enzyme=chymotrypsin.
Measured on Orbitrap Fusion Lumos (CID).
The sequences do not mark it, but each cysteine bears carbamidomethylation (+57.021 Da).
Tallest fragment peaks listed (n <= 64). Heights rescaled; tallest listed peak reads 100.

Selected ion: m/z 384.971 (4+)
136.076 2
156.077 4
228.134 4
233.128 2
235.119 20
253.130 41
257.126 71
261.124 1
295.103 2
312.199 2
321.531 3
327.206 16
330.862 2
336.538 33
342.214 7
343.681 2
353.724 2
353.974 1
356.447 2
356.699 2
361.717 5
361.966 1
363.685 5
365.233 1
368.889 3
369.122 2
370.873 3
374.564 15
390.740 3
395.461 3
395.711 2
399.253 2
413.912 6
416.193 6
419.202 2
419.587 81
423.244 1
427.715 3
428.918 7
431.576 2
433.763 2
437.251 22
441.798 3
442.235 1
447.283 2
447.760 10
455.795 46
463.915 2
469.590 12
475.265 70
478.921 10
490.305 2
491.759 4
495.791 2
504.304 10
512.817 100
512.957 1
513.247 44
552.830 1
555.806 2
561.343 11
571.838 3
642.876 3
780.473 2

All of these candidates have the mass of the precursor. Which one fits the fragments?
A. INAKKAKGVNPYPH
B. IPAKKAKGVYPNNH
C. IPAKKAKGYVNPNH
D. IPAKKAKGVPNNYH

Option A. Count the b and y ions that match: 19 for A, 2 for B, 2 for C and 2 for D.

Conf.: 99%
Peaks accounted for:
156.077: y(1)
253.130: y(2)
416.193: y(3)
513.247: y(4)
257.126: y(4)++
363.685: y(6)++
491.759: y(9)++
555.806: y(10)++
370.873: y(10)+++
437.251: y(12)+++
475.265: y(13)+++
356.699: y(13)++++
228.134: b(2)
455.795: b(9)++
512.817: b(10)++
342.214: b(10)+++
561.343: b(11)++
374.564: b(11)+++
642.876: b(12)++
428.918: b(12)+++
235.119: y(2)-H2O
447.283: b(9)-NH3++
504.304: b(10)-NH3++
552.830: b(11)-NH3++
512.957: parent+++
233.128: PY-CO internal
261.124: PY internal
136.076: imm Y